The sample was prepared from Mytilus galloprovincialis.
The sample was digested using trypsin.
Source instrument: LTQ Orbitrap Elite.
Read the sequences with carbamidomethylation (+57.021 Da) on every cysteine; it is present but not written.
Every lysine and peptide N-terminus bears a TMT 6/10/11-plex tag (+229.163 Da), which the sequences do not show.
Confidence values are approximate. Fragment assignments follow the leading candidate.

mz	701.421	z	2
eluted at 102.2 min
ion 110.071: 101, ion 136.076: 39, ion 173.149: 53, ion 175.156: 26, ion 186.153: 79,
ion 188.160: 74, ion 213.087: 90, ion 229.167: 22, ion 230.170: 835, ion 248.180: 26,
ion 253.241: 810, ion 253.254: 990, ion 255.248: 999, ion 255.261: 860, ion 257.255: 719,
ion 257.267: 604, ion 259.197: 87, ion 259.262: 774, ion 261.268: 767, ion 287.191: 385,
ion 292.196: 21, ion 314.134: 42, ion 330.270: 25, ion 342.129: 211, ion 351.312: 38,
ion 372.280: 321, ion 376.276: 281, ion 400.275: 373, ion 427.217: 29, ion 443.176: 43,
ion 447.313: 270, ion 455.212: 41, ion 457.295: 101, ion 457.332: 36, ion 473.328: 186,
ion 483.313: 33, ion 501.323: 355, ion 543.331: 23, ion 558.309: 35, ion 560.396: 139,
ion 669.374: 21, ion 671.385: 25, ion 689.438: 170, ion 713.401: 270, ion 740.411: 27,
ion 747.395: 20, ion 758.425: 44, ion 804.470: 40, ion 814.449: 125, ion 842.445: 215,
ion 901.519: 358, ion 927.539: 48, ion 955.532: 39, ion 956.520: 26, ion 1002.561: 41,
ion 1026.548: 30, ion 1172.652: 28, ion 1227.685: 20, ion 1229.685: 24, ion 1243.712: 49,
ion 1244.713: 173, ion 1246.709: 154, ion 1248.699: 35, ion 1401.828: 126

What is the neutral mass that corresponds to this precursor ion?
1400.827 Da; that is (m/z − 1.00728) times 2.

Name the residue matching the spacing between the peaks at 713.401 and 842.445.
The peaks are 129.044 apart, matching glutamate (E) with residue mass 129.043.

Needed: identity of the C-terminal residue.
Lysine, K.

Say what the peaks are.
376.276: y1
447.313: y2
560.396: y3
689.438: y4
804.470: y5
901.519: y6
1002.561: y7
287.191: b1
400.275: b2
501.323: b3
713.401: b5
842.445: b6
955.532: b7
483.313: b3-H2O
259.197: a1
372.280: a2
473.328: a3
814.449: a6
927.539: a7
1401.828: parent
314.134: int(TPD)
342.129: int(PDE)
427.217: int(LTPD)
443.176: int(TPDE)
455.212: int(PDEI)
230.170: intact tag

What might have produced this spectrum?
1. GLTPDEIAK, high

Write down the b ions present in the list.
b1, b2, b3, b5, b6 and b7.

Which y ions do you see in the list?
y1, y2, y3, y4, y5, y6 and y7.